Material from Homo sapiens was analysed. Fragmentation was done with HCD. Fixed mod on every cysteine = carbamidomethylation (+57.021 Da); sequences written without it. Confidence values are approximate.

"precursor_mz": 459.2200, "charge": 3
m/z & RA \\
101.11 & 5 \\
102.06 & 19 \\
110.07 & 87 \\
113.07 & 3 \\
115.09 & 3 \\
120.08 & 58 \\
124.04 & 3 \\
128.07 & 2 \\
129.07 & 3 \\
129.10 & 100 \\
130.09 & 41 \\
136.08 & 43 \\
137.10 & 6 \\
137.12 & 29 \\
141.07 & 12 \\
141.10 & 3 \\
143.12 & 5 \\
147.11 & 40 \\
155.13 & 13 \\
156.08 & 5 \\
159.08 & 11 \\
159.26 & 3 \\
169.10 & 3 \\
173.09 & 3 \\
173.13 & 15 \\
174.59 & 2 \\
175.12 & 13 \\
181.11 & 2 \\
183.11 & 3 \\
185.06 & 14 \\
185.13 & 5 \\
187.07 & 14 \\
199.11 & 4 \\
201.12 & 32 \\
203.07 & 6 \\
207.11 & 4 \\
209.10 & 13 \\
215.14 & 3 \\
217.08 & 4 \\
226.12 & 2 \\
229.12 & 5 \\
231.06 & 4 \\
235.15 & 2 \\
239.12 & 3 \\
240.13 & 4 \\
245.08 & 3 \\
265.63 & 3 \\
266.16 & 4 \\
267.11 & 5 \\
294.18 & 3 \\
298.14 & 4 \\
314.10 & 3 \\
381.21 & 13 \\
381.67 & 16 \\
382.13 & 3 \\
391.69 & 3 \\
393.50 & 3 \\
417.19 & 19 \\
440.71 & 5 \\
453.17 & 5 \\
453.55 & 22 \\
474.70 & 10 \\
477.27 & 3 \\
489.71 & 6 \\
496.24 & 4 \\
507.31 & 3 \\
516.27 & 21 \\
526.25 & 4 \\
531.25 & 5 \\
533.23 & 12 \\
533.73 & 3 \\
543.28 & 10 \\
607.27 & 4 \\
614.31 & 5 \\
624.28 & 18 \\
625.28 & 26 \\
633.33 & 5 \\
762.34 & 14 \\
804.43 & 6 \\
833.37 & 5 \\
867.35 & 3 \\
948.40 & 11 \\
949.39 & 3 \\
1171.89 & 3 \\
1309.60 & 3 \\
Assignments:
101.11 a(1)
102.06 E immonium
110.07 H immonium
120.08 F immonium
129.10 y(1)-H2O
130.09 y(1)-NH3
147.11 y(1)
159.08 GE-CO internal
169.10 b(2)-NH3
181.11 AH-CO internal
185.06 DS-H2O internal
187.07 GE internal
201.12 ID-CO internal
203.07 DS internal
209.10 AH internal
217.08 ED-CO internal
229.12 ID internal
239.12 HE-CO internal
245.08 ED internal
267.11 HE internal
294.18 y(2)
298.14 b(3)-NH3
381.21 y(3)
381.67 y(6)++
382.13 HED internal
417.19 y(7)++
440.71 b(8)++
453.17 DAHE internal
453.55 precursor-NH3+++
474.70 y(8)++
489.71 b(9)-NH3++
496.24 y(4)
526.25 b(5)-NH3
531.25 y(9)++
533.23 b(10)-NH3++
543.28 b(5)
607.27 y(5)-H2O
614.31 b(6)
624.28 y(11)++
625.28 y(5)
762.34 y(6)
833.37 y(7)
948.40 y(8)
Assignment: KGEIDAHEDSFK [99%]
Monoisotopic mass: 1374.6416 Da
Explained intensity: 72%
Backbone bonds with an ion: 10 of 11